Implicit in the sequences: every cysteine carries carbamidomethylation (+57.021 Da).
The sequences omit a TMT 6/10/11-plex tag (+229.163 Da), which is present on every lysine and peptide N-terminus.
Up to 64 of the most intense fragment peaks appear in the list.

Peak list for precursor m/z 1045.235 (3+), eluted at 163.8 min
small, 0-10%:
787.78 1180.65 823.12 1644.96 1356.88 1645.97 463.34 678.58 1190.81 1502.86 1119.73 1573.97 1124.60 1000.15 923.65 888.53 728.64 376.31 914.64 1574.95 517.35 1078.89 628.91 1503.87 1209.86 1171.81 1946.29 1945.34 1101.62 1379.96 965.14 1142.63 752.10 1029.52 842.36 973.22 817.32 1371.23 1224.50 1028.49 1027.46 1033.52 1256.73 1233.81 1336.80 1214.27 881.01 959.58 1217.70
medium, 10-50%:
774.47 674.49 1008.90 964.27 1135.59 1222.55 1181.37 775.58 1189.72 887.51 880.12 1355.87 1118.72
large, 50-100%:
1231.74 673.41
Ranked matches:
  QLSGLNWNNVFAAGGSVAACLTPLSK - 0.99
Formula: C134[13C]8H227N35[15N]2O40S
Monoisotopic mass: 3132.6796 Da
Share of listed intensity explained: 63%
Bond coverage: 17 of 25
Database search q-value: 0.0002
Measured neutral mass: 3132.683 Da
Peak identities: 673.41 [y4] | 774.47 [y5] | 674.49 [y4 13C] | 1008.90 [b18(2+)] | 964.27 [b17-H2O(2+)] | 1222.55 [b22-H2O(2+) or b22-NH3(2+)] | 775.58 [y5 13C] | 1189.72 [y9] | 887.51 [y6] | 880.12 [b15(2+)] | 1355.87 [b10] | 1118.72 [y8] | 1180.65 [b21(2+)] | 823.12 [b13(2+)] | 1644.96 [b13] | 1356.88 [b10 13C] | 1645.97 [b13 13C] | 463.34 [y2] | 1190.81 [y9 13C] | 1502.86 [b11] | 1119.73 [y8 13C] | 1573.97 [b12] | 923.65 [b16(2+)] | 888.53 [y6 13C] | 728.64 [b5] | 376.31 [y1] | 914.64 [b16-H2O(2+)] | 1574.95 [b12 13C] | 1503.87 [b11 13C] | 1101.62 [y8-NH3] | 1142.63 [b8] | 973.22 [b17(2+)] | 1028.49 [b7] | 1256.73 [b9]

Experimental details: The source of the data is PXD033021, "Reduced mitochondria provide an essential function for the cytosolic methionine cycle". Taxon: Paratrimastix pyriformis. enzyme=trypsin. The instrument in this experiment was Orbitrap Fusion; ions were fragmented by CID. MS2 resolution: low (0.5 m/z tolerance).